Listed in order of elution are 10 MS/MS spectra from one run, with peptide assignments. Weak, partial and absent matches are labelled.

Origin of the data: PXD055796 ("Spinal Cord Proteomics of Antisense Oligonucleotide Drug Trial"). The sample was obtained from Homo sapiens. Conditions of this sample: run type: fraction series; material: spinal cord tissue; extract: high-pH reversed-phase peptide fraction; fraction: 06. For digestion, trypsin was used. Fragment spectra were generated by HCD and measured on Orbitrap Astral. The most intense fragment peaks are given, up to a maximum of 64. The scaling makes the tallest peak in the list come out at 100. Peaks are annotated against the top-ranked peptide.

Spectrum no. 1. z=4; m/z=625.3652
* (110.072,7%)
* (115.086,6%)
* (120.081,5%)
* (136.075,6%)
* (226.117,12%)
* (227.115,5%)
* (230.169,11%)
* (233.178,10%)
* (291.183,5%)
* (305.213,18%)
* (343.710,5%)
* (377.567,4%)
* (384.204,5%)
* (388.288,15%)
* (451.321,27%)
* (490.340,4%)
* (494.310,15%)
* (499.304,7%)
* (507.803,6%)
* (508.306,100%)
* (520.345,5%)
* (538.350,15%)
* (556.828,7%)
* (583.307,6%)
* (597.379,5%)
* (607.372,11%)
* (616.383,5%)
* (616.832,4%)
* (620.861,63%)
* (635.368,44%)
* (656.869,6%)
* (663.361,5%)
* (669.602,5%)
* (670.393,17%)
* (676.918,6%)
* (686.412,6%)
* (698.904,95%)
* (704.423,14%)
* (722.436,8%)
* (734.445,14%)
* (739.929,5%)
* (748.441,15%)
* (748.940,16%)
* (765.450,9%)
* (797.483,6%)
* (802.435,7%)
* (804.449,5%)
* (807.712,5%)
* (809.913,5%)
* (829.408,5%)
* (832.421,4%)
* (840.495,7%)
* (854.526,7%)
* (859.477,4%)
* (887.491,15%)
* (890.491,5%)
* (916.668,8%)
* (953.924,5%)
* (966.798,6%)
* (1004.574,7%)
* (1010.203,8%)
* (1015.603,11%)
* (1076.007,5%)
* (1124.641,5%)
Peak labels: b3++ at 508.306, b7++ at 698.904, b5++ at 620.861, y1 at 451.321, tag ion at 305.213, b6++ at 670.393, b8++ isotope at 748.940, y2 at 538.350, b8++ at 748.441, y4 at 704.423, PQ internal at 226.117, y3 at 607.372, b3 at 1015.603, b10++ at 840.495, b3-H2O++ at 499.304, b4++ at 556.828, y4-H2O at 686.412, immonium Y at 136.075, b2 at 583.307, b8-NH3++ at 739.929, y6 at 890.491, y2-H2O at 520.345, y4-H2O++ at 343.710
What it could be:
1. (tmtpro)-DYK(tmtpro)PQVGVIADPS(-h2o)SK(tmtpro): 80%
2. (tmtpro)-DYK(tmtpro)PQVGVIADPSS(-h2o)K(tmtpro): 5%
3. anything else: 15%
The peaks do not settle the modification site.
Source protein: Collagen alpha-1(XII) chain (COL12A1, Q99715)

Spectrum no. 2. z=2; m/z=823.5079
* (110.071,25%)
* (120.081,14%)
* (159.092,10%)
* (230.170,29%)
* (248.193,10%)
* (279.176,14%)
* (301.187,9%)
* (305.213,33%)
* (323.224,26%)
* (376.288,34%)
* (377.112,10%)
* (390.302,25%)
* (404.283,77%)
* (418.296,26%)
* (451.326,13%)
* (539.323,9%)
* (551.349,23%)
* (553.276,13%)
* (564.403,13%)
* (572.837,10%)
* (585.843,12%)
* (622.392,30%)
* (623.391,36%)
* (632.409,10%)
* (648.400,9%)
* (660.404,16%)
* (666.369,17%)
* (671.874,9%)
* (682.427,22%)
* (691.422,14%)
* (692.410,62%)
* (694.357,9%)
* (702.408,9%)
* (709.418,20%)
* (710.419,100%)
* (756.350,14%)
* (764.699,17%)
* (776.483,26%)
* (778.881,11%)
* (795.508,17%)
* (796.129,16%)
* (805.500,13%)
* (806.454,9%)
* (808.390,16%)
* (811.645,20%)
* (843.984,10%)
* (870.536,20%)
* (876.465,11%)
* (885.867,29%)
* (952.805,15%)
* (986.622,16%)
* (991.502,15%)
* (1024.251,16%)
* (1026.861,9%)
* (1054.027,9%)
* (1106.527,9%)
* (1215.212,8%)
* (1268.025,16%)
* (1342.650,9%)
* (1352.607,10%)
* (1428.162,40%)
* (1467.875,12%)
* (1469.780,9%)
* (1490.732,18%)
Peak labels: tag ion at 305.213, y4 at 776.483, b1 at 418.296, a1 at 390.302, b5 at 870.536, y6 at 986.622, b3 at 660.404, y2 at 564.403, a3 at 632.409
What it could be:
1. (tmtpro)-INQPLPDLK(tmtpro): 70%
2. anything else: 30%

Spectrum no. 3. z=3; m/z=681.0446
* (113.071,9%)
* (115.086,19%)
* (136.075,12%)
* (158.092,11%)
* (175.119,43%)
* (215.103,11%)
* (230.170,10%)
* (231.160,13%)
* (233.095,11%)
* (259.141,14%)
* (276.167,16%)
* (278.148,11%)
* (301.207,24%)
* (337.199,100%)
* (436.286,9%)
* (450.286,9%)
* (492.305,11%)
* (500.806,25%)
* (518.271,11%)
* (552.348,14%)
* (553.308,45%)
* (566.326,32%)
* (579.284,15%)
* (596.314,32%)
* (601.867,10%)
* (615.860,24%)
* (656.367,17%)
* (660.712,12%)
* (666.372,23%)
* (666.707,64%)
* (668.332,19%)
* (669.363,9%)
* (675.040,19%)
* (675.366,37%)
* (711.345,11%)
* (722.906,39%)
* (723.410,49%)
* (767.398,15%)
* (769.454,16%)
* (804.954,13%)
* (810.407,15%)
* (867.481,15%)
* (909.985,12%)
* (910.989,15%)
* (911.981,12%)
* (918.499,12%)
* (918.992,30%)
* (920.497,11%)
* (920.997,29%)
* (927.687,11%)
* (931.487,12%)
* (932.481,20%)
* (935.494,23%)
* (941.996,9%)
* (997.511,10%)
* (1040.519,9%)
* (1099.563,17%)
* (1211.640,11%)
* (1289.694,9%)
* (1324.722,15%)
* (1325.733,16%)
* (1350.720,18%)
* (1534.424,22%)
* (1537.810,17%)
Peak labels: b3++ at 337.199, b10++ isotope at 723.410, y1 at 175.119, b10++ at 722.906, y11-NH3++ at 675.366, b7++ at 566.326, b6++ at 500.806, b8++ at 615.860, b3-NH3 at 656.367, b4-NH3 at 769.454, y2 at 276.167, y2-NH3 at 259.141, b1++ at 231.160, immonium Y at 136.075, y1-NH3 at 158.092, b5++ at 450.286
What it could be:
1. (tmtpro)-RPDLLTMVVDYRTR isolated at M+2: 90%
Source protein: Astrocytic phosphoprotein PEA-15 (PEA15, Q15121)

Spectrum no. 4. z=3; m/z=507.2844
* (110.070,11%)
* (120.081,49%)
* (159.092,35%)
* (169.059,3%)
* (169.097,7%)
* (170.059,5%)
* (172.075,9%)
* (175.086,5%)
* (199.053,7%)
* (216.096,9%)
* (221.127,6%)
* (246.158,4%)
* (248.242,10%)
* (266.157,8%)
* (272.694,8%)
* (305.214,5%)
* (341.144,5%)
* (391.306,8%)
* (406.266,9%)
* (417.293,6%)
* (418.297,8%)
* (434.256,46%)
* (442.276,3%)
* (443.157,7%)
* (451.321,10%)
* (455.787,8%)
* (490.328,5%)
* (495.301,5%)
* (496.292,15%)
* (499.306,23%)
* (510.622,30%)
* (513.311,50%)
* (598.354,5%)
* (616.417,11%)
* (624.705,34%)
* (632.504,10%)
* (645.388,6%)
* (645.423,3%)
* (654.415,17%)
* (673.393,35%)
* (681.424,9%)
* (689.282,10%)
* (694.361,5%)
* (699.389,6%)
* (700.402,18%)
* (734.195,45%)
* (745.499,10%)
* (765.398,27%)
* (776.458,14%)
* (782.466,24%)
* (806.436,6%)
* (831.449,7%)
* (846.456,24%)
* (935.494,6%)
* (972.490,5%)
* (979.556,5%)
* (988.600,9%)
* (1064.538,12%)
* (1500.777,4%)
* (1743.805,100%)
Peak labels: y5 at 513.311, immonium F at 120.081, b1 at 434.256, b4 at 673.393, immonium W at 159.092, y7 at 846.456, y5-NH3 at 496.292, a1 at 406.266, a4 at 645.388, y6 at 699.389, tag ion at 305.214, y2 at 246.158
What it could be:
1. (tmtpro)-EPAAFWGPLAR isolated at M+1: 99%
Source protein: Acetyl-coenzyme A synthetase 2-like, mitochondrial (ACSS1, Q9NUB1)

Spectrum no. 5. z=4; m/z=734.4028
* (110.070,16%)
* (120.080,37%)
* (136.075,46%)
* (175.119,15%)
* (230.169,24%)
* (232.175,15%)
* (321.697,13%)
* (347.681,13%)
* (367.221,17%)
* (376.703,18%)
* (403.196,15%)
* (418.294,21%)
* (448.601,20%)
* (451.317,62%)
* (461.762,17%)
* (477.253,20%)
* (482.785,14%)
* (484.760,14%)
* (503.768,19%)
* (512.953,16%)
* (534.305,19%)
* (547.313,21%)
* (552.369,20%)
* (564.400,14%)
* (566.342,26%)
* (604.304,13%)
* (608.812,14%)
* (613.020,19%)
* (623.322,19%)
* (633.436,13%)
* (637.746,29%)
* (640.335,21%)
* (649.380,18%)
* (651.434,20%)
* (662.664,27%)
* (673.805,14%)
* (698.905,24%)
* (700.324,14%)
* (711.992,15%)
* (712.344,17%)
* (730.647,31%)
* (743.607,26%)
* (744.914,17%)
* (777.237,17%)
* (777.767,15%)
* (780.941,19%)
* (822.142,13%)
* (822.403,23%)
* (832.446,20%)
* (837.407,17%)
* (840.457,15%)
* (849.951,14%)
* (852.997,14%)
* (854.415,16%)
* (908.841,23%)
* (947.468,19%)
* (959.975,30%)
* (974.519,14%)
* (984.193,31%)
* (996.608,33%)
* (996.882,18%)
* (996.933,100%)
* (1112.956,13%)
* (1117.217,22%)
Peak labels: y1 at 451.317, immonium Y at 136.075, b4 at 822.403, b2 at 547.313, y2 at 552.369, y3 at 651.434
What it could be:
1. (tmtpro)-NQM(ox)QIASTLLNYGAETNIVTK(tmtpro) isolated at M+1: 80%
2. anything else: 20%

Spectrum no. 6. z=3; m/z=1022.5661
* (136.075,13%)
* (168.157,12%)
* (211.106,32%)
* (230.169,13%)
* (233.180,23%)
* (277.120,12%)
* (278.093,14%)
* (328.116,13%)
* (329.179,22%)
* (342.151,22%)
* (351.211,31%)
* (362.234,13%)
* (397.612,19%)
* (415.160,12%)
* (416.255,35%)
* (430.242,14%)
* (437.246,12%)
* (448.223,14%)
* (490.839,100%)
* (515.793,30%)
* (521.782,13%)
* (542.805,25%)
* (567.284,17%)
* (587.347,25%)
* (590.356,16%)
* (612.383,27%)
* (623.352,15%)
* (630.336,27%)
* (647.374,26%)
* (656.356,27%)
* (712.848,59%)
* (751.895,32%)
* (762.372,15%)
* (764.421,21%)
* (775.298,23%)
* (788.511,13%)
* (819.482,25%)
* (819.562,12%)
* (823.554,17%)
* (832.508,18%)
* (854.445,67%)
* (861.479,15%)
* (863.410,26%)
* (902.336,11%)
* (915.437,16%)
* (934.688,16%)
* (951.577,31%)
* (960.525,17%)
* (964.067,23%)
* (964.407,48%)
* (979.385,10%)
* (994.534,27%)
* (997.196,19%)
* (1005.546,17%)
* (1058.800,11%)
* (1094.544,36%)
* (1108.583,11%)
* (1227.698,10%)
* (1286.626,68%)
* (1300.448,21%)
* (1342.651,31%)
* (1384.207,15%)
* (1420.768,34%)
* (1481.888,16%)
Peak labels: no assignments
What it could be: no confident match

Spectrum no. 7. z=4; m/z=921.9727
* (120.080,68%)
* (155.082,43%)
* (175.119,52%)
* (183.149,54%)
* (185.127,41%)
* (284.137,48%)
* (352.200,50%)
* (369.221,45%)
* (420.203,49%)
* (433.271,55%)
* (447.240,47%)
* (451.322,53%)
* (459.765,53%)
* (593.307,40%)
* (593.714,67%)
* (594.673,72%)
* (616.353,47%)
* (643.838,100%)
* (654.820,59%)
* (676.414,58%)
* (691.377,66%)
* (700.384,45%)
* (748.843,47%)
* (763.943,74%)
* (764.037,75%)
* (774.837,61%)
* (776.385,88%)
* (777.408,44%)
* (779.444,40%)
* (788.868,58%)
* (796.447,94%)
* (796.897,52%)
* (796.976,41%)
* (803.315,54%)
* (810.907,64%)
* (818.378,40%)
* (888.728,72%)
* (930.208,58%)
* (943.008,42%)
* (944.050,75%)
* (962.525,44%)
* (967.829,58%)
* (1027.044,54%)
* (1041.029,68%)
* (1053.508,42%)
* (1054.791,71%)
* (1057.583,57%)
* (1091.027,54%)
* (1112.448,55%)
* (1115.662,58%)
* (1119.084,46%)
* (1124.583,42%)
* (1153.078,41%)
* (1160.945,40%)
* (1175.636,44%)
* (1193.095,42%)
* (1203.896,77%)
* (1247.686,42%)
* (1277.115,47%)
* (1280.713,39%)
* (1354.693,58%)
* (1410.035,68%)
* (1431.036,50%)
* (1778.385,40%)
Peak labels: b5 at 796.447, immonium F at 120.080, y6 at 676.414, y1 at 175.119, y3-NH3 at 352.200, y3 at 369.221, y11 at 1175.636
What it could be:
1. (tmtpro)-LSYGAFTNQIFVSTSTDSPTSPTTEAPPLPPR isolated at M+1: 60%
2. anything else: 40%

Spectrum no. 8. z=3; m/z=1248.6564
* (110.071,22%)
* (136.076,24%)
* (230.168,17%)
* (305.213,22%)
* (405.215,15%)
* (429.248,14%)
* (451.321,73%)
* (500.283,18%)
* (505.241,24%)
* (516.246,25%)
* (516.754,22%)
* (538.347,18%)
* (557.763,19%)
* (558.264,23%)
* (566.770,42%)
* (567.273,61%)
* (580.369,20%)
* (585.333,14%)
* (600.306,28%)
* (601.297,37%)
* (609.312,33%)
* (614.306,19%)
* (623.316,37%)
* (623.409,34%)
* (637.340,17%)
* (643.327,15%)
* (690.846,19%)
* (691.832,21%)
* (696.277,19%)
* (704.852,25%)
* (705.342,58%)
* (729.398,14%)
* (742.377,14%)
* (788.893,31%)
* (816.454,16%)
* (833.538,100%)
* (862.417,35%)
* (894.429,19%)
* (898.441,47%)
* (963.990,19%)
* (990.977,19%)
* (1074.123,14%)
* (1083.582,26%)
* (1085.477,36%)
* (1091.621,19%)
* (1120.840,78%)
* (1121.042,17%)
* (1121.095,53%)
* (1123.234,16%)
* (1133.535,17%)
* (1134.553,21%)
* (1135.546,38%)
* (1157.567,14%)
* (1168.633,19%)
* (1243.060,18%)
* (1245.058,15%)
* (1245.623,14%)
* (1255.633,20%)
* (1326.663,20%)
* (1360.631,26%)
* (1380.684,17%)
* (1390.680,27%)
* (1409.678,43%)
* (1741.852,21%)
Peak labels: y5 at 833.538, y1 at 451.321, b7++ isotope at 567.273, b7++ at 566.770, b8++ at 623.316, b12++ at 862.417, y3 at 623.409, b11++ at 788.893, b23++ at 1390.680, y18++ at 1083.582, b6++ at 516.246, b9++ at 704.852, immonium Y at 136.076, b7-NH3++ at 558.264, immonium H at 110.071, tag ion at 305.213, b8-H2O++ at 614.306, b5 at 894.429, b7-H2O++ at 557.763, y7 at 1091.621, PAFAL internal at 500.283, b8 at 1245.623
What it could be:
1. (tmtpro)-QVDC(cam)SHTLYPAFALMGSGGIQLEEPITAK(tmtpro) isolated at M+2: 90%
Source protein: E3 ubiquitin-protein ligase TRIM36 (TRIM36, Q9NQ86)

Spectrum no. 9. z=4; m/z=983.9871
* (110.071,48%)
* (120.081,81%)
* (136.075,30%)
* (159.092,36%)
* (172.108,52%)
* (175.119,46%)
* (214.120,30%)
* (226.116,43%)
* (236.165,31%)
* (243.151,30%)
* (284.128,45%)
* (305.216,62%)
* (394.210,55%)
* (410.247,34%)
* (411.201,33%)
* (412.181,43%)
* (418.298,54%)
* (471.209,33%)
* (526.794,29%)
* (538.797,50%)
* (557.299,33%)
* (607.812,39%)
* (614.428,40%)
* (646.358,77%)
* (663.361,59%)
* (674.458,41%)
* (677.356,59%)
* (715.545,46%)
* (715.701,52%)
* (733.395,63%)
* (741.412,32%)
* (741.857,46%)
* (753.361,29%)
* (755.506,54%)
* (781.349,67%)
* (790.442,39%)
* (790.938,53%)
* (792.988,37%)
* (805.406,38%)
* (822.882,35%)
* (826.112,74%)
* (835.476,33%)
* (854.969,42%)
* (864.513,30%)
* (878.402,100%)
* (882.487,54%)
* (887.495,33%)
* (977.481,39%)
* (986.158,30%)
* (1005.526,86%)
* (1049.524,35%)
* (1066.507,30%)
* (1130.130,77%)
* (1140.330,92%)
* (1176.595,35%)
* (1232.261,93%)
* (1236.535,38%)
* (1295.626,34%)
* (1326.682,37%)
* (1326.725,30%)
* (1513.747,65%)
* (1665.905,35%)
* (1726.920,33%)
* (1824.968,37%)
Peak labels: y8 at 878.402, y7 at 781.349, b9++ at 677.356, b11++ isotope at 790.938, y1 at 175.119, b11++ at 790.442, immonium W at 159.092, immonium Y at 136.075
What it could be:
1. (tmtpro)-YREDLMAGIIIAGWDPQEGGQVYSVPMGGMMVR isolated at M+2: 60%
2. anything else: 40%

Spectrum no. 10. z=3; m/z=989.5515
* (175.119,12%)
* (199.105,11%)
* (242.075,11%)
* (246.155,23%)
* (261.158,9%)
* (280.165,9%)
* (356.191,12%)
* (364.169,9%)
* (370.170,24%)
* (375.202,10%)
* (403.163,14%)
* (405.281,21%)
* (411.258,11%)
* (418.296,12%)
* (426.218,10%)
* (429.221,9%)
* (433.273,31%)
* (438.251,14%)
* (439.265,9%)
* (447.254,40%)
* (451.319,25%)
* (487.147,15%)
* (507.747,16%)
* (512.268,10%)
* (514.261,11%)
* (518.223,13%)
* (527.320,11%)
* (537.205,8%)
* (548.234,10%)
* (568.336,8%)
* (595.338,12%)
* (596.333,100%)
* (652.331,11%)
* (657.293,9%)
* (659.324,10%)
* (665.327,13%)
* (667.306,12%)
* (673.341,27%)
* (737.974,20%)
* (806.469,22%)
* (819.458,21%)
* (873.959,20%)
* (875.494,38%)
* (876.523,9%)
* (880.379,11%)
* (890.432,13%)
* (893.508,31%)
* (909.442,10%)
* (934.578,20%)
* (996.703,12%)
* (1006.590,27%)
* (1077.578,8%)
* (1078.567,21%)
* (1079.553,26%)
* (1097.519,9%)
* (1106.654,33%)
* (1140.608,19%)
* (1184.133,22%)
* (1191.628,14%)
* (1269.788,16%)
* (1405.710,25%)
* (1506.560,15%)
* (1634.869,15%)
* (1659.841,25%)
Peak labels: b2 at 596.333, b5-H2O at 875.494, b1 at 433.273, b5 at 893.508, b6 at 1006.590, y9 at 1079.553, y2 at 246.155, b4 at 806.469, a1 at 405.281, y15++ at 873.959, y5 at 667.306, y1 at 175.119, y11-H2O++ at 652.331, PISL internal at 411.258, y3 at 375.202, y7 at 909.442, a2 at 568.336
What it could be:
1. (tmtpro)-QYPISLVLAPTRELAVQ(deam)IYEEAR isolated at M+2: 90%